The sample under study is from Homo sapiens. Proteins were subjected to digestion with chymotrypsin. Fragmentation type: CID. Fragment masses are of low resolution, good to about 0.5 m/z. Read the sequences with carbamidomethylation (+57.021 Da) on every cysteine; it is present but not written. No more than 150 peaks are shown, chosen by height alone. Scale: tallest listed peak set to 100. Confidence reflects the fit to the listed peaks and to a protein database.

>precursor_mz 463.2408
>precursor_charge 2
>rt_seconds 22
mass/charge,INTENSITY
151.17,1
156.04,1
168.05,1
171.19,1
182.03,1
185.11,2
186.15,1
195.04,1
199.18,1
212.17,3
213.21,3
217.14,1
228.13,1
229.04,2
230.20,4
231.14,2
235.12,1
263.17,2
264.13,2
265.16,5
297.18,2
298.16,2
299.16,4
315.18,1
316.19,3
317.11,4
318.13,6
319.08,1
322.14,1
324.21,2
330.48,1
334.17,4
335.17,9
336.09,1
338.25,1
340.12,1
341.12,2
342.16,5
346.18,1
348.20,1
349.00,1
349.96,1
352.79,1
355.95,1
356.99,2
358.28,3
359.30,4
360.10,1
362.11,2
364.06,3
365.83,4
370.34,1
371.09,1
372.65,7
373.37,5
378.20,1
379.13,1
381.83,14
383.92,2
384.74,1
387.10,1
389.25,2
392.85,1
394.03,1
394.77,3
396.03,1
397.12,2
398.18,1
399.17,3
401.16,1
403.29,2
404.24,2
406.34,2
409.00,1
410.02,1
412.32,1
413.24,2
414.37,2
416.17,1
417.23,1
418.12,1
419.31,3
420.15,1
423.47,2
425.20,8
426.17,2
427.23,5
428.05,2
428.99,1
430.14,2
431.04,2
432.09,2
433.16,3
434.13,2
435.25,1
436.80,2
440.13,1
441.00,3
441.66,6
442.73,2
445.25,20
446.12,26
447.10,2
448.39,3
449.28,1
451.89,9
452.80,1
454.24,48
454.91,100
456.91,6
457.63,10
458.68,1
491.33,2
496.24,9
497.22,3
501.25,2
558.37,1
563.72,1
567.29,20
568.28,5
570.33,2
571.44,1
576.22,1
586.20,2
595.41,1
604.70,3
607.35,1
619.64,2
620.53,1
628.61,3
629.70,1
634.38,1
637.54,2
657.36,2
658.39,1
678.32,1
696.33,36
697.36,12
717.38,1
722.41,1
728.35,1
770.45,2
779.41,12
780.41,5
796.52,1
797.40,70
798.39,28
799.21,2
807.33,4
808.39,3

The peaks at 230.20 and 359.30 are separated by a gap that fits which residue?
A residue mass of 129.04, that of glutamate (E), matches the observed gap of 129.10.

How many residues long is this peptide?
8 amino acid residues.

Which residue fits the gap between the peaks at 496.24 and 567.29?
A residue mass of 71.04, that of alanine (A), matches the observed gap of 71.05.

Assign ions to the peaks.
y3 +SRY at 425.20, y4 +A at 496.24, y5 +A at 567.29, y6 +E at 696.33, y7 +T at 797.40, b2 +KT at 230.20, b3 +E at 359.30, b4 +A at 430.14, y7-H2O at 779.41, b2-H2O at 212.17, b3-NH3 at 342.16, b6-H2O at 570.33, p-H2O(2+) at 454.24, b3 13C at 360.10, y3 13C at 426.17, y4 13C at 497.22, y5 13C at 568.28, b6-H2O 13C at 571.44, y6 13C at 697.36, y7 13C at 798.39

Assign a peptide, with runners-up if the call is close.
KTEAASRY
Match probability: 0.99